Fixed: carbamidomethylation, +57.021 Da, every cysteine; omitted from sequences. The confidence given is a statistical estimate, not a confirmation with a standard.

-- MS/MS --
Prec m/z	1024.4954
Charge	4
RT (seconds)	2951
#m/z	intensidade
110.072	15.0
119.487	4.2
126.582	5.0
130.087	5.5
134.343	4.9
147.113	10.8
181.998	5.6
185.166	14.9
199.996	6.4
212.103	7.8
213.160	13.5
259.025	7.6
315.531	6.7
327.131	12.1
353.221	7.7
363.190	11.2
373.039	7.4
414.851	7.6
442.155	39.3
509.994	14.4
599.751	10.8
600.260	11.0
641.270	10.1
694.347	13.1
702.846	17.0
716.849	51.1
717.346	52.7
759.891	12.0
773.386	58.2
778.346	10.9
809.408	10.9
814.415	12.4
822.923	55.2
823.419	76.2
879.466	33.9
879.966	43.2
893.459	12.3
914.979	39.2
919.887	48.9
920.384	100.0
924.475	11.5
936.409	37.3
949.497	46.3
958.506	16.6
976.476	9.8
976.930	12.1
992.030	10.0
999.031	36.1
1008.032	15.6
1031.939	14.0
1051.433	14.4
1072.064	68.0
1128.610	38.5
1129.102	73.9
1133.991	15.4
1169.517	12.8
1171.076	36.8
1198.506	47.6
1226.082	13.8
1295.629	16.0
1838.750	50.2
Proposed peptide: LVLGTHTSDEQNHLVIASVQLPNDDAQFDASHYDSEK via the M+1 peak
Est. probability: 0.85
Modifications: none; Share of listed intensity explained: 77%; Bond coverage: 19 of 36; From protein: Histone-binding protein RBBP4 (RBBP4, Q09028); Location: 66-102; Protein's organism: Homo sapiens; Precursor neutral mass: 4093.952 Da (M+1 peak)
Peak assignments: 147.113 = y1 | 363.190 = y3 | 641.270 = y5 | 778.346 = y6 | 936.409 = y8 | 1051.433 = y9 | 1198.506 = y10 | 599.751 = y10^2 | 1838.750 = y16 | 919.887 = y16^2 | 213.160 = b2 | 924.475 = b9 | 1295.629 = b12 | 716.849 = b13^2 | 773.386 = b14^2 | 822.923 = b15^2 | 879.466 = b16^2 | 914.979 = b17^2 | 958.506 = b18^2 | 1008.032 = b19^2 | 1072.064 = b20^2 | 1128.610 = b21^2 | 130.087 = y1-17 | 1031.939 = y18-17^2 | 814.415 = b15-17^2 | 949.497 = b18-18^2 | 999.031 = b19-18^2 | 185.166 = a2 | 212.103 = int. PN | 327.131 = int. PND | 442.155 = int. PNDD | 110.072 = immonium H | 717.346 = b13^2 iso1 | 823.419 = b15^2 iso1 | 879.966 = b16^2 iso1 | 920.384 = y16^2 iso1

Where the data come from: Taxon: Homo sapiens. Enzyme: trypsin. Frag. method: HCD.